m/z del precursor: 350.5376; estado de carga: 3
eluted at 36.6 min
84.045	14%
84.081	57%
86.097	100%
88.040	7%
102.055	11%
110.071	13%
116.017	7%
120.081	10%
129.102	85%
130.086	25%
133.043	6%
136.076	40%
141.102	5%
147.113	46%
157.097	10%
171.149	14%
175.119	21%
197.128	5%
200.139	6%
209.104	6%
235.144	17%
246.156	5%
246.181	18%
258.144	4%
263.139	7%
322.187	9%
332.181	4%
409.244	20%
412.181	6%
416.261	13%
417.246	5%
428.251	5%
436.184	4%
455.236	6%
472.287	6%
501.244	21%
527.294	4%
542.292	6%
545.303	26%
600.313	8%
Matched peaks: y1 147.113; y2 246.181; y3 409.244; b4 428.251; b5 542.292; y1-H2O 129.102; y1-NH3 130.086; b3-H2O++ 141.102; b5-NH3++ 263.139; imm E-H2O 84.045; imm K-NH3 84.081; imm L/I 86.097; imm E 102.055; imm Y 136.076
Candidate: IKGENVYVK
Match confidence: 99%
Modifications: none
Formula: C48H80N12O14
Calculated monoisotopic mass: 1048.5917 Da
Precursor mass error: -0.7 ppm
Bond coverage: 5 of 8
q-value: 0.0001
Protein match: Isoform 2 of Band 4.1-like protein 3 (Epb41l3, Q9WV92-2)
Order not fixed by the main ion series: I1-E4

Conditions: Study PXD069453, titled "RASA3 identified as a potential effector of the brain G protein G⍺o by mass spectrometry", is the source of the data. Taxonomy: Mus musculus. Conditions of this sample: material: whole brain lysate immunoprecipitate; treatment: control IgG IP; extract: gel plug in-gel tryptic digest. The proteins had been digested by trypsin. Measured on Q Exactive Plus (HCD).